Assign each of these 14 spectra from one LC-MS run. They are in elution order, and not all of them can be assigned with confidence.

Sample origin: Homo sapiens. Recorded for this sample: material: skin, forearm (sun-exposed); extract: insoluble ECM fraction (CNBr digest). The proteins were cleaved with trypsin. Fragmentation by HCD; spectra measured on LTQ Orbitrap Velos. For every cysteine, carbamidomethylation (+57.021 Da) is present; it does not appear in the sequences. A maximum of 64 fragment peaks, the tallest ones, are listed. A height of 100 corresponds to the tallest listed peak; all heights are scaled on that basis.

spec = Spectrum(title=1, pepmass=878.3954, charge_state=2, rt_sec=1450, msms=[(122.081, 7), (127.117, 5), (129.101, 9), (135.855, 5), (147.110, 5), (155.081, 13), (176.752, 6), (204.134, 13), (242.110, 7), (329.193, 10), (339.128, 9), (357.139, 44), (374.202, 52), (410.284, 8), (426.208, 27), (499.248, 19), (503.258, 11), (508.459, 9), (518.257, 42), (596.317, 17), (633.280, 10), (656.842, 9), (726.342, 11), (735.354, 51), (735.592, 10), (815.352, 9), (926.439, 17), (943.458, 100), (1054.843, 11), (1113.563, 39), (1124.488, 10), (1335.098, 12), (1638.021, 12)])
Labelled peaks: {"y(1)+": 147.110, "y(2)+": 204.134, "y(4)+": 374.202, "y(6)+": 518.257, "y(7)+": 633.280, "y(10)+": 943.458, "y(12)+": 1113.563, "y(16)++": 735.354, "y(1)-H2O+": 129.101, "y(10)-NH3+": 926.439, "y(16)-H2O++": 726.342, "internal PG": 155.081, "internal PGSD": 357.139, "internal PGRD": 426.208}
Top candidate: DGNPGSDGLPGRDGSP(ox)GGK, possible, 40%; alternatively another sequence or form, possible, 60%

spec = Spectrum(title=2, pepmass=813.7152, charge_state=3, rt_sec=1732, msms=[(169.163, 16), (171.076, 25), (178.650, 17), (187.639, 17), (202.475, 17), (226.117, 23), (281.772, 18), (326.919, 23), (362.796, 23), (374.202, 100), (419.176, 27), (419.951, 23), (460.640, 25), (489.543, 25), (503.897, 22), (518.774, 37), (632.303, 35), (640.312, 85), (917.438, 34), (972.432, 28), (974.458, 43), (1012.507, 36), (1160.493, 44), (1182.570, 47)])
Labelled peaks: {"y(4)+": 374.202, "y(7)+": 632.303, "y(11)+": 1012.507, "y(13)+": 1182.570, "y(14)++": 640.312, "b(13)+": 1160.493, "internal P(ox)G": 171.076, "internal PQ": 226.117}
Top candidate: GEP(ox)GPQGHAGAQGPP(ox)GPP(ox)GINGSP(ox)GGK, unlikely, 35%; alternatively another sequence or form, likely, 65%

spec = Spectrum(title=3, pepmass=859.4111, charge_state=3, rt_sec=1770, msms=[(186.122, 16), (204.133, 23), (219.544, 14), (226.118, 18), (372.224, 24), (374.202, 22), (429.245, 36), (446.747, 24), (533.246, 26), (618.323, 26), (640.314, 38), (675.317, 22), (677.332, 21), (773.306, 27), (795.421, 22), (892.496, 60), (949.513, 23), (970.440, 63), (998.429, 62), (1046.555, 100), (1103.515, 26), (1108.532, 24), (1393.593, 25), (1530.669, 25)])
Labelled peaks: {"y(2)+": 204.133, "y(4)+": 372.224, "y(5)+": 429.245, "y(9)+": 795.421, "y(10)+": 892.496, "y(10)++": 446.747, "y(11)+": 949.513, "y(12)+": 1046.555, "b(8)+": 773.306, "b(11)+": 998.429, "b(16)+": 1393.593, "b(17)+": 1530.669, "y(2)-H2O+": 186.122, "internal PGA": 226.118, "internal P(ox)GAPGH": 533.246}
Top candidate: GDRGENGSPGAP(ox)GAPGHPGPP(ox)GPVGPAGK, unlikely, 15%; alternatively GDRGENGSPGAPGAP(ox)GHPGPP(ox)GPVGPAGK, unlikely, 15%; alternatively another sequence or form, likely, 70%

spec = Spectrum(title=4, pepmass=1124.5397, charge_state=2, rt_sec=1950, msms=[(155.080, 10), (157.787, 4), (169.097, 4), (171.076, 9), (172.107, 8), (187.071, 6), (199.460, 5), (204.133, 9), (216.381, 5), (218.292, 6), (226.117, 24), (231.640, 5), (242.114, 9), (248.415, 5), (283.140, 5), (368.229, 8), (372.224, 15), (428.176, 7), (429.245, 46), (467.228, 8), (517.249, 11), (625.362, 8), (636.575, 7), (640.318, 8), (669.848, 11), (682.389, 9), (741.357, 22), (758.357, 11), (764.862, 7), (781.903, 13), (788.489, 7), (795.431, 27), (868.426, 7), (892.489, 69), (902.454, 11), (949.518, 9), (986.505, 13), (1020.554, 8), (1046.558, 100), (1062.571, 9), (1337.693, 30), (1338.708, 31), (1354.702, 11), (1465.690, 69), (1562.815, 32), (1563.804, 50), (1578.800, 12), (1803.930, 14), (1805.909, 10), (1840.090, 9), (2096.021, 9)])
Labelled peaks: {"y(2)+": 204.133, "y(4)+": 372.224, "y(5)+": 429.245, "y(7)+": 625.362, "y(8)+": 682.389, "y(9)+": 795.431, "y(10)+": 892.489, "y(11)+": 949.518, "y(12)+": 1046.558, "y(15)+": 1337.693, "y(18)+": 1562.815, "y(18)++": 781.903, "y(21)+": 1803.930, "y(21)++": 902.454, "b(2)+": 187.071, "internal PG": 155.080, "internal AP": 169.097, "internal P(ox)G": 171.076, "internal GAP": 226.117, "internal P(ox)GA": 242.114, "internal GAPG": 283.140, "internal PGAPGH": 517.249, "y(15)+ 13C": 1338.708}
Top candidate: GENGSP(ox)GAPGAPGHPGPP(ox)GPVGPAGK, likely, 65%; alternatively another sequence or form, unlikely, 35%

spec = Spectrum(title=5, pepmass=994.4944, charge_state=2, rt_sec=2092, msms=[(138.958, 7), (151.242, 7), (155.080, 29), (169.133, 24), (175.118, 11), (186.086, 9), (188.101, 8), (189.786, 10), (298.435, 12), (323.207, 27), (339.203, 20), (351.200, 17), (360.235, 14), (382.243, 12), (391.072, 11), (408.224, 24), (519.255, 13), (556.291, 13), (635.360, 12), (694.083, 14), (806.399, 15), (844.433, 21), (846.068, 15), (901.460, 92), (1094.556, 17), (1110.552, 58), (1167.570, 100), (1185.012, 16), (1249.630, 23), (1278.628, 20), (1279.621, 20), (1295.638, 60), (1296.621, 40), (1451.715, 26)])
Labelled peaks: {"y(1)+": 175.118, "y(3)+": 360.235, "y(11)+": 1110.552, "y(12)+": 1167.570, "y(13)+": 1295.638, "y(15)+": 1451.715, "y(19)++": 901.460, "y(18)-NH3++": 844.433, "b(6)-H2O+": 519.255, "b(15)-NH3+": 1296.621, "internal PG": 155.080, "internal QG": 186.086, "internal PGPV": 351.200, "internal PGPVG": 408.224}
Top candidate: GEPGPVGVQGPP(ox)GPAGEEGKR, unlikely, 35%; alternatively another sequence or form, likely, 65%

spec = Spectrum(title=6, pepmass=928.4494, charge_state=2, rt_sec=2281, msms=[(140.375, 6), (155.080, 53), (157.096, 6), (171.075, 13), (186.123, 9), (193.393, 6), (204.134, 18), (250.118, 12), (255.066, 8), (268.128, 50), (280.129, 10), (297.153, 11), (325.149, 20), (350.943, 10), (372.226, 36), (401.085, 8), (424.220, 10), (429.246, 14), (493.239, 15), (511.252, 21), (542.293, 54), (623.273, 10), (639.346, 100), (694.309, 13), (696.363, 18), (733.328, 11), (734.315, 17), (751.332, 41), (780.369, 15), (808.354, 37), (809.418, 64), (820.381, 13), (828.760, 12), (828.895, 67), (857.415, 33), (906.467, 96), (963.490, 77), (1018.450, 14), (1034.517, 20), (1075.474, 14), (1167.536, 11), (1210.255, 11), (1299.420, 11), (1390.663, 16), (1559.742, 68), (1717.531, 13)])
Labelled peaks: {"y(2)+": 204.134, "y(6)+": 542.293, "y(7)+": 639.346, "y(8)+": 696.363, "y(9)+": 809.418, "y(10)+": 906.467, "y(11)+": 963.490, "b(2)+": 157.096, "b(5)+": 424.220, "b(6)+": 511.252, "y(2)-H2O+": 186.123, "b(6)-H2O+": 493.239, "internal GP": 155.080, "internal P(ox)G": 171.075, "internal GPP(ox)": 268.128, "internal GPP(ox)G": 325.149}
Top candidate: VGPP(ox)GSNGNPGPP(ox)GPPGPSGK, likely, 70%; alternatively another sequence or form, unlikely, 30%

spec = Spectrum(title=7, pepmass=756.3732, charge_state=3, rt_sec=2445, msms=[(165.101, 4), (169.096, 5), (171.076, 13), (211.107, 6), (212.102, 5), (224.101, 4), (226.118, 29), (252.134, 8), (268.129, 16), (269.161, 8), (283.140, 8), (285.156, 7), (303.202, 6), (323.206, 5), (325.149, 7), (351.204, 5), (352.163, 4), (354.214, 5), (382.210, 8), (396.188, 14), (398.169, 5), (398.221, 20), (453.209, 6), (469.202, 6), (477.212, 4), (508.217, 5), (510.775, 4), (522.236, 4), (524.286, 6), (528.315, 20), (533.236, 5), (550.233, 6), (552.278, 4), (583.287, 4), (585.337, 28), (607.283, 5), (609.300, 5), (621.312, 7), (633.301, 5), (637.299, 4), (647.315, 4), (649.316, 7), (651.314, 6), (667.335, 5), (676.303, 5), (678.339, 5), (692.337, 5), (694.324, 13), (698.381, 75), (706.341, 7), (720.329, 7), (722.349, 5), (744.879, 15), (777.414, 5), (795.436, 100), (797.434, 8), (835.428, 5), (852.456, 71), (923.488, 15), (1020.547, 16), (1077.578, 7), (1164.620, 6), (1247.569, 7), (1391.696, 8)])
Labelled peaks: {"y(3)+": 303.202, "y(5)+": 528.315, "y(6)+": 585.337, "y(7)+": 698.381, "y(8)+": 795.436, "y(8)++": 398.221, "y(9)+": 852.456, "y(10)+": 923.488, "y(11)+": 1020.547, "y(11)++": 510.775, "y(12)+": 1077.578, "y(13)+": 1164.620, "y(16)+": 1391.696, "y(17)++": 744.879, "b(5)+": 398.169, "b(8)+": 651.314, "b(9)+": 722.349, "b(16)+": 1247.569, "y(9)-NH3+": 835.428, "b(6)-H2O+": 477.212, "b(8)-H2O+": 633.301, "internal PA": 169.096, "internal P(ox)G": 171.076, "internal PP(ox)": 211.107, "internal GGP": 212.102, "internal PQ": 226.118, "internal GPP": 252.134, "internal GPP(ox)": 268.129, "internal GPQ": 283.140, "internal QGV": 285.156, "internal GPP(ox)G": 325.149, "internal PPGV": 351.204, "internal PQGV": 382.210, "internal P(ox)GPQ": 396.188, "internal P(ox)GPQG": 453.209, "internal PP(ox)GGSG": 469.202, "internal P(ox)GPQGV": 552.278}
Top candidate: GEGGPPGVAGPP(ox)GGSGPAGPP(ox)GPQGVK, likely, 70%; alternatively another sequence or form, unlikely, 30%

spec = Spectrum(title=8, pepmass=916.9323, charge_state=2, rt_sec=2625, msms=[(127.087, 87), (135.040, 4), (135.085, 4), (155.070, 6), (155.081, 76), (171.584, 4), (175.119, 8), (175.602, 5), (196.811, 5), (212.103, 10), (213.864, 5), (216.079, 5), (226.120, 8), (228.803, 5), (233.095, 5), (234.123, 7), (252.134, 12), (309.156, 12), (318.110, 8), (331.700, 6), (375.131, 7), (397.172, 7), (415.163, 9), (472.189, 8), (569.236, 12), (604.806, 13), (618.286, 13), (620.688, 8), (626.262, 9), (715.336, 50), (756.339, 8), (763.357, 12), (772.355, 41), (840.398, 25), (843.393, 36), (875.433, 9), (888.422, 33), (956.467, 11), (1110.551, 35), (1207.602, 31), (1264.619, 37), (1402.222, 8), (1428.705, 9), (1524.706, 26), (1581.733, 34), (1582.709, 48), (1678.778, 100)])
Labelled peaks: {"y(1)+": 175.119, "y(6)+": 618.286, "y(7)+": 715.336, "y(8)+": 772.355, "y(9)+": 843.393, "y(10)+": 956.467, "y(12)+": 1110.551, "y(13)+": 1207.602, "y(14)+": 1264.619, "y(16)+": 1524.706, "y(17)+": 1581.733, "y(18)+": 1678.778, "y(19)++": 888.422, "b(2)+": 155.081, "b(3)+": 252.134, "b(4)+": 309.156, "b(6)+": 569.236, "b(7)+": 626.262, "b(3)-H2O+": 234.123, "a(2)+": 127.087, "internal AGP": 226.120, "internal GP(ox)M(ox)": 318.110, "internal GP(ox)M(ox)G": 375.131, "internal PP(ox)GE": 397.172, "internal PGP(ox)M(ox)": 415.163, "internal PGP(ox)M(ox)G": 472.189}
Top candidate: GPPGP(ox)M(ox)GPPGLAGPP(ox)GESGR, likely, 75%; alternatively another sequence or form, unlikely, 25%

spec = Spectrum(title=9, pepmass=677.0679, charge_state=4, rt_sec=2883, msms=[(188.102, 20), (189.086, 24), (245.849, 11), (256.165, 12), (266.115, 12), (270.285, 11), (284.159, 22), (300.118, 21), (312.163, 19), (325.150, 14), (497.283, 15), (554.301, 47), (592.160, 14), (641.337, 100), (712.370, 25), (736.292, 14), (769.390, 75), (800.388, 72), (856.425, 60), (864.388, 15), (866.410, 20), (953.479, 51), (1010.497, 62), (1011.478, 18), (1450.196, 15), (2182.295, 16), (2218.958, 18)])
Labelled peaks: {"y(5)+": 497.283, "y(6)+": 554.301, "y(7)+": 641.337, "y(8)+": 712.370, "y(9)+": 769.390, "y(10)+": 856.425, "y(11)+": 953.479, "y(12)+": 1010.497, "b(11)+": 1011.478, "y(3)-NH3+": 312.163, "internal P(ox)GE": 300.118, "internal GPP(ox)G": 325.150}
Top candidate: GFSGLQGPP(ox)GPP(ox)GSP(ox)GEQGPSGASGPAGPR, unlikely, 30%; alternatively another sequence or form, likely, 70%

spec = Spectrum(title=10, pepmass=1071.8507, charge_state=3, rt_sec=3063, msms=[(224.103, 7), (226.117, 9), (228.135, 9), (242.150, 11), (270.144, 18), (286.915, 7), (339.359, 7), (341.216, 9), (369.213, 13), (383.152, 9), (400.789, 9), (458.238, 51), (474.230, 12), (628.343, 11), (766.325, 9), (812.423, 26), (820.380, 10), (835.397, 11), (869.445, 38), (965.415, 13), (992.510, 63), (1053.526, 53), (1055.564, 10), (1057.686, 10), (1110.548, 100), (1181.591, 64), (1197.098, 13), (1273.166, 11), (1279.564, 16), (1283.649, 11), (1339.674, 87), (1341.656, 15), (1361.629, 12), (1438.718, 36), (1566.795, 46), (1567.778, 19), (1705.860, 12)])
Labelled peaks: {"y(4)+": 458.238, "y(6)+": 628.343, "y(8)+": 812.423, "y(9)+": 869.445, "y(11)+": 1053.526, "y(12)+": 1110.548, "y(13)+": 1181.591, "y(15)+": 1339.674, "y(16)+": 1438.718, "y(18)+": 1566.795, "b(11)+": 965.415, "b(14)+": 1279.564, "b(3)-H2O+": 224.103, "b(17)-NH3++": 766.325, "internal AGP": 226.117, "internal VGA": 228.135, "internal P(ox)GV": 270.144, "internal P(ox)GVV": 369.213}
Top candidate: GPSGP(ox)P(ox)GPDGNKGEP(ox)GVVGAVGTAGPSGPSGLPGER, unlikely, 15%; alternatively GPSGPP(ox)GP(ox)DGNKGEP(ox)GVVGAVGTAGPSGPSGLPGER, unlikely, 15%; alternatively another sequence or form, likely, 70%

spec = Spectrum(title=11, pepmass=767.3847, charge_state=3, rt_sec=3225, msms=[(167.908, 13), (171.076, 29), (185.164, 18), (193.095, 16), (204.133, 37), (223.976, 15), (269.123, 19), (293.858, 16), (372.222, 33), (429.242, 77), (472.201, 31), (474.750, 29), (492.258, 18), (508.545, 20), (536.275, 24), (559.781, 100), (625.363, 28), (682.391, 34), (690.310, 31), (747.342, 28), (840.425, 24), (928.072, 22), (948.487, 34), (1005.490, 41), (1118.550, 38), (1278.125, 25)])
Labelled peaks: no ion series assigned
Top candidate: no reliable match

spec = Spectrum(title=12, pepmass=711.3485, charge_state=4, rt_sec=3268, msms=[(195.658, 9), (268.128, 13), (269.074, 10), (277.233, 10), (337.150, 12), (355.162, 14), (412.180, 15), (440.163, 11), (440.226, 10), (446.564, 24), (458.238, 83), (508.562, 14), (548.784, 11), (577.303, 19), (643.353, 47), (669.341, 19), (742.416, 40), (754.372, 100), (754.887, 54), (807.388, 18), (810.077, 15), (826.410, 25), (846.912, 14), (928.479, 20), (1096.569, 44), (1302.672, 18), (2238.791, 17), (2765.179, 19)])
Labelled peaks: {"y(4)+": 458.238, "y(6)+": 643.353, "y(7)+": 742.416, "y(9)+": 928.479, "y(11)+": 1096.569, "y(11)++": 548.784, "y(12)++": 577.303, "y(14)++": 669.341, "y(14)+++": 446.564, "y(16)++": 754.372, "y(4)-H2O+": 440.226, "internal GPP(ox)": 268.128, "internal P(ox)GPS": 355.162, "internal EQGP": 412.180}
Top candidate: GEQGPPGPP(ox)GFQGLP(ox)GPSGPAGEVGKPGER, unlikely, 20%; alternatively GEQGPP(ox)GPPGFQGLP(ox)GPSGPAGEVGKPGER, unlikely, 20%; alternatively another sequence or form, possible, 60%

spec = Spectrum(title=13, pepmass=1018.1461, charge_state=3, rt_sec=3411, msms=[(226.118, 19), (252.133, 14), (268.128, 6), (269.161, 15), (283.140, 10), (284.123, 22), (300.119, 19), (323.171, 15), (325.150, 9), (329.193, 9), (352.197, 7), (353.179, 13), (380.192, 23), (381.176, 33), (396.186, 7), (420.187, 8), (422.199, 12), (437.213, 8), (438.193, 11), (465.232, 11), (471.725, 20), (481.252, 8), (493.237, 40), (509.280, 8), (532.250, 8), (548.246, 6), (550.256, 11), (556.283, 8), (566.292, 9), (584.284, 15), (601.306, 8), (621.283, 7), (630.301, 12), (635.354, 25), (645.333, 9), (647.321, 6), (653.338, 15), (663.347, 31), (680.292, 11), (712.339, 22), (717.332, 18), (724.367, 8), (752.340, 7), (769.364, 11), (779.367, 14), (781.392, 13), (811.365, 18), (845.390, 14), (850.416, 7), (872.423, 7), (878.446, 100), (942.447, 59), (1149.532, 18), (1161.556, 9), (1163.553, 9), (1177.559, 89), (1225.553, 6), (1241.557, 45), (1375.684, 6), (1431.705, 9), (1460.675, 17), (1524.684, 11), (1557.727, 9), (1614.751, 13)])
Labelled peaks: {"y(3)+": 329.193, "y(6)+": 630.301, "y(7)+": 717.332, "y(9)+": 845.390, "y(10)+": 942.447, "y(10)++": 471.725, "y(13)+": 1241.557, "y(13)++": 621.283, "y(16)+": 1524.684, "y(17)++": 811.365, "b(8)+": 663.347, "b(16)+": 1431.705, "y(5)-CH4SO+": 509.280, "y(7)-CH4SO+": 653.338, "y(9)-CH4SO+": 781.392, "y(10)-CH4SO+": 878.446, "y(13)-CH4SO+": 1177.559, "y(16)-CH4SO+": 1460.675, "y(17)-CH4SO+": 1557.727, "y(17)-CH4SO++": 779.367, "y(18)-CH4SO+": 1614.751, "b(4)-H2O+": 323.171, "b(8)-H2O+": 645.333, "a(8)+": 635.354, "internal PGA": 226.118, "internal GPP": 252.133, "internal P(ox)GP": 268.128, "internal GPQ": 283.140, "internal PGE": 284.123, "internal GEP(ox)": 300.119, "internal PGPQ": 380.192, "internal PPGE": 381.176, "internal PGPQG": 437.213, "internal P(ox)GPPGA": 493.237, "internal PGPQGF": 584.284}
Top candidate: GLP(ox)GPPGAPGPQGFQGPPGEP(ox)GEPGASGPM(ox)GPR, unlikely, 25%; alternatively GLP(ox)GPPGAPGPQGFQGPPGEP(ox)GEPGASGP(ox)MGPR, unlikely, 10%; alternatively another sequence or form, likely, 65%

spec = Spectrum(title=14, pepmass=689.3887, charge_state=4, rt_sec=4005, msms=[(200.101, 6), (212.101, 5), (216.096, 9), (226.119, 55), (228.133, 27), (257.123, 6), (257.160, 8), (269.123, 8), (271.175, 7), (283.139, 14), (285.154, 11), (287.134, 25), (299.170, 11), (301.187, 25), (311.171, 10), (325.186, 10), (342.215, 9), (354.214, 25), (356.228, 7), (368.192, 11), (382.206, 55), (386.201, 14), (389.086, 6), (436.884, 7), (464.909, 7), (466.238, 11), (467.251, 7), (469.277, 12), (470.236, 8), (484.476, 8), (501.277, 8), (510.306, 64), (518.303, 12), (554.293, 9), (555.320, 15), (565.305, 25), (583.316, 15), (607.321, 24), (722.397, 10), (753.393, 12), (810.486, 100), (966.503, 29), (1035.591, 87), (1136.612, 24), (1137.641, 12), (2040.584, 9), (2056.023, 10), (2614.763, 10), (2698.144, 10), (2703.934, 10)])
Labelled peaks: {"y(3)+": 301.187, "y(9)+": 810.486, "y(11)+": 1035.591, "y(11)++": 518.303, "b(3)+": 200.101, "b(4)+": 257.123, "b(8)+": 583.316, "b(10)+": 753.393, "b(13)+": 966.503, "b(15)+": 1136.612, "b(7)-H2O+": 466.238, "b(8)-H2O+": 565.305, "internal SAG": 216.096, "internal PGA": 226.119, "internal GLG": 228.133, "internal QPG": 283.139, "internal GLGG": 285.154, "internal SAGA": 287.134, "internal GAGL": 299.170, "internal VPQ": 325.186, "internal AGVK": 356.228, "internal PGAGV": 382.206, "internal PGAGVK": 510.306}
Top candidate: AGAGLGGVP(ox)GVGGLGVSAGAVVPQPGAGVKPGK, possible, 40%; alternatively another sequence or form, possible, 60%